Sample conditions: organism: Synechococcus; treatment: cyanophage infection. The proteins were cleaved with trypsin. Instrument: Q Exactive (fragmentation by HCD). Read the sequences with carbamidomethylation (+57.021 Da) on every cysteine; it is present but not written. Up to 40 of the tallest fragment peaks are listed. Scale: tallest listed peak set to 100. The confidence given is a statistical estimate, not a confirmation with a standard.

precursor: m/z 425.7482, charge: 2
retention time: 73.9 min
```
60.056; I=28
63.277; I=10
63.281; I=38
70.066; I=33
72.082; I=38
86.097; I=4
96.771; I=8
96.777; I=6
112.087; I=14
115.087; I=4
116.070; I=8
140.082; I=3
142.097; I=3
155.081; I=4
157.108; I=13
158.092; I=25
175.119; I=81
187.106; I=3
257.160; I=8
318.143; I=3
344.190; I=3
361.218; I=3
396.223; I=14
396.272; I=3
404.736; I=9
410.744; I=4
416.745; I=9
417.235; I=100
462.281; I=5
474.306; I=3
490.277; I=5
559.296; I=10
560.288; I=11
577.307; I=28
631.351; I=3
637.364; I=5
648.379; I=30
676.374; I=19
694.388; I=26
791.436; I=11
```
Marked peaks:
72.082: imm V
86.097: imm L/I
112.087: imm R-NH3
157.108: y(1)-H2O
158.092: y(1)-NH3
175.119: y(1)
187.106: int(SV)
257.160: y(2)-NH3
344.190: y(3)-NH3
361.218: y(3)
416.745: precursor-H2O++
417.235: precursor-NH3++
462.281: a(4)
474.306: y(4)
490.277: b(4)
559.296: b(5)-H2O
560.288: b(5)-NH3
577.307: b(5)
637.364: y(5)
648.379: a(6)
676.374: b(6)
694.388: y(6)
Best match: RGYLSVR
Match confidence: 99%
Mods: none | Elemental formula: C37H63N13O10 | Backbone bonds with an ion: 6 of 6 | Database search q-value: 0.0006 | Order taken from the database: none